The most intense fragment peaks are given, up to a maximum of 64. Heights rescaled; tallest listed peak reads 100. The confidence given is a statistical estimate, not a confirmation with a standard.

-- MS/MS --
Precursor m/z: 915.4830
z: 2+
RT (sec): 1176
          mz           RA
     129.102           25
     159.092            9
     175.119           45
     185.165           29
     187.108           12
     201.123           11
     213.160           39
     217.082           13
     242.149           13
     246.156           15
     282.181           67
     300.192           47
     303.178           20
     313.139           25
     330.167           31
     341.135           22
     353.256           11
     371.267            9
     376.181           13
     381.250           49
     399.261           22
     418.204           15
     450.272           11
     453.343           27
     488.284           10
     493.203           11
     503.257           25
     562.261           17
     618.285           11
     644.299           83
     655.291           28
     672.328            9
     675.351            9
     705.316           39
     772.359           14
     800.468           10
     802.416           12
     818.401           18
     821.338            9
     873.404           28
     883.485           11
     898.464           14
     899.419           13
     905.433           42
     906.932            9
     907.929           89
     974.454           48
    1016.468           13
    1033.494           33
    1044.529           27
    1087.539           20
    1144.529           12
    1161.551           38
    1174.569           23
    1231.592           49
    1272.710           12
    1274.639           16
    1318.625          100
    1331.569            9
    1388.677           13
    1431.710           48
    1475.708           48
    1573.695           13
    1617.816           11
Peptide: VLSVISGSLTTQPEGADR (99%)
Modifications: none
Molecular formula: C77H132N22O29
Matched intensity: 47%
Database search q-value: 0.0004
Measured neutral mass: 1828.951 Da
Order not fixed by the main ion series: V1-L2, P13-E14, G15-D17
Ions assigned:
| m/z | ion |
|---|---|
| 175.119 | y1 |
| 418.204 | y4 |
| 644.299 | y6 |
| 772.359 | y7 |
| 873.404 | y8 |
| 974.454 | y9 |
| 1087.539 | y10 |
| 1174.569 | y11 |
| 1231.592 | y12 |
| 1318.625 | y13 |
| 1431.710 | y14 |
| 1617.816 | y16 |
| 213.160 | b2 |
| 300.192 | b3 |
| 399.261 | b4 |
| 282.181 | b3-18 |
| 381.250 | b4-18 |
| 185.165 | a2 |
| 371.267 | a4 |
| 187.108 | int. SV |
| 201.123 | int. LS |

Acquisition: Protein digestion was performed with trypsin. The instrument in this experiment was Q Exactive HF; ions were fragmented by HCD.